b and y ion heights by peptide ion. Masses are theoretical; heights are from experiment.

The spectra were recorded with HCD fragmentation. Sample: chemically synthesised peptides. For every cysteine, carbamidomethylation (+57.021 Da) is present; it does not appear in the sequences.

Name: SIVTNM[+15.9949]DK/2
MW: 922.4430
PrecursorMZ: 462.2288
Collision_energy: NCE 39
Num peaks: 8
147.113 37 y1
201.123 100 b2
262.140 38 y2
300.192 1 b3
409.175 40 y3
523.218 31 y4
624.266 52 y5
723.334 31 y6

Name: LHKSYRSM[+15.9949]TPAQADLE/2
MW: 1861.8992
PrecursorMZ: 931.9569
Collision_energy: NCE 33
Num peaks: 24
148.060 7 y1
251.150 100 b2
261.145 14 y2
379.245 10 b3
466.277 5 b4
560.782 3 b9 2+
575.267 5 y5
609.308 3 b10 2+
644.827 10 b11 2+
708.856 17 b12 2+
743.357 10 y7
744.375 16 b13 2+
785.442 4 b6
801.888 38 b14 2+
806.885 4 y14 2+
858.430 11 b15 2+
875.415 4 y15 2+
1019.509 3 b8
1120.557 7 b9
1234.573 3 y11
1288.647 11 b11
1416.705 3 b12
1484.669 6 y13
1612.764 4 y14

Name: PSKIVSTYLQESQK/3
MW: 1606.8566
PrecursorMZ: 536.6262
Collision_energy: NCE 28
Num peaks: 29
147.113 25 y1
185.092 5 b2
263.173 5 b5 2+
275.171 5 y2
306.689 3 b6 2+
310.156 8 y5 2+
313.187 11 b3
357.213 8 b7 2+
362.203 28 y3
366.698 25 y6 2+
426.271 10 b4
438.745 18 b8 2+
448.230 13 y7 2+
491.246 57 y4
495.287 10 b9 2+
525.340 16 b5
559.316 7 b10 2+
612.372 11 b6
619.305 100 y5
623.838 7 b11 2+
712.393 10 y12 2+
713.419 21 b7
732.389 93 y6
755.909 8 y13 2+
876.483 38 b8
895.452 28 y7
989.567 7 b9
996.500 8 y8
1083.532 5 y9

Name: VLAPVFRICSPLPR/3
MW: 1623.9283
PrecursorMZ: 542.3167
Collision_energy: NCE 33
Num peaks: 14
175.119 1 y1
213.160 31 b2
272.172 2 y2
284.197 4 b3
482.309 3 y4
499.782 1 y8 2+
569.341 2 y5
573.316 17 y9 2+
622.850 18 y10 2+
671.377 96 y11 2+
706.895 100 y12 2+
729.371 2 y6
763.437 20 y13 2+
842.455 2 y7

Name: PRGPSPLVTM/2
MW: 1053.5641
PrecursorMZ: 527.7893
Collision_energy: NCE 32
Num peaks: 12
150.058 39 y1
251.106 86 y2
254.161 4 b2
296.664 36 b6 2+
350.174 3 y3
353.206 28 b7 2+
402.740 9 b8 2+
453.264 11 b9 2+
495.267 19 b5
705.404 100 b7
804.473 95 b8
905.520 13 b9